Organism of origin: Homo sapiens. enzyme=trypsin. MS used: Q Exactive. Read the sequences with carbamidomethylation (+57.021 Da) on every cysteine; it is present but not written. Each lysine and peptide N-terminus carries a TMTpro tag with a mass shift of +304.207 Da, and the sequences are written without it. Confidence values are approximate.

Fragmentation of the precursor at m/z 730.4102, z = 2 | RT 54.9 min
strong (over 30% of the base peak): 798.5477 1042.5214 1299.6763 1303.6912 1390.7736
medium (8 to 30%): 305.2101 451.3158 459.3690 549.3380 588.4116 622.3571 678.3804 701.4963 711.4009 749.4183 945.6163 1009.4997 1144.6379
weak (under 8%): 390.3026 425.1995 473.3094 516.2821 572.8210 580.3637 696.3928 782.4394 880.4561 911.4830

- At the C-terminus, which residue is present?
  Lysine (K).

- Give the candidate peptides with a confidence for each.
  IMEAMEK (99%)

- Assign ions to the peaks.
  [(1042.5214, "y6+"), (1009.4997, "b6+"), (451.3158, "y1+"), (678.3804, "b3+"), (749.4183, "b4+"), (711.4009, "y3+"), (549.3380, "b2+"), (880.4561, "b5+"), (911.4830, "y5+"), (782.4394, "y4+"), (390.3026, "a1+"), (580.3637, "y2+")]

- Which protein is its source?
  Peptidyl-prolyl cis-trans isomerase NIMA-interacting 4 (PIN4, Q9Y237), residues 51 to 57.

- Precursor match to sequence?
  theoretical_mz=730.4109; error=-0.9 ppm.